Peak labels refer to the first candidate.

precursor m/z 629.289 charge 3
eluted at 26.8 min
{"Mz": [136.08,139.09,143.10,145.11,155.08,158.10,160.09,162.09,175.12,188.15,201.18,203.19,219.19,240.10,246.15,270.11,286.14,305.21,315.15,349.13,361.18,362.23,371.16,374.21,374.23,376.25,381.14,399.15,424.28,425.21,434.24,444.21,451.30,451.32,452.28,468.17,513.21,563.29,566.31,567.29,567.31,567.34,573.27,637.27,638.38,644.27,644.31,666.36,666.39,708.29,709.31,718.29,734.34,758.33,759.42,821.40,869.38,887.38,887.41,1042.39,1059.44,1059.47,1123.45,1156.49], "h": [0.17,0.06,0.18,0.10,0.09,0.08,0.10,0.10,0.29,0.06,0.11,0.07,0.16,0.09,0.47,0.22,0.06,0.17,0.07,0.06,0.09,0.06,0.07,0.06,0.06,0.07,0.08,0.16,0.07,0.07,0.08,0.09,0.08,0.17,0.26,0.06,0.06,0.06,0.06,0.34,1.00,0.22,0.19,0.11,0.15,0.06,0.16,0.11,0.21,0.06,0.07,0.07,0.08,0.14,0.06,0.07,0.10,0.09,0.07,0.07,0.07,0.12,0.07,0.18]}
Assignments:
y1 +R	175.12
y2 +A	246.15
y3 +D	361.18
y5 +EM(ox)	637.27
y6 +A	708.29
y10	1123.45
b1 +(itraq8)-F	452.28
b2 +D	567.31
b3 +V	666.39
y1-NH3	158.10
y8-CH4SO	887.38
y10-CH4SO	1059.44
y11-CH4SO	1156.49
a1	424.28
a3	638.38
internal-PGD	270.11
internal-PGDE	399.15
cleaved tag	305.21
Leading candidate: (itraq8)-FDVPGDENAEM(ox)DAR 99%
Modifications: an iTRAQ 8-plex tag on the N-terminus and oxidation on M11 | Calculated monoisotopic mass: 1884.8467 Da | Matched intensity: 45% | Observed mass: 1884.845 Da | Stretches of unproven order: G5-N8, E10-M11

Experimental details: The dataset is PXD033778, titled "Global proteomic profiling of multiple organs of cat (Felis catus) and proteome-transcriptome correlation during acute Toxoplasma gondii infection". The sample analysed here came from Felis catus. Protease: trypsin. The instrument in this experiment was TripleTOF 5600.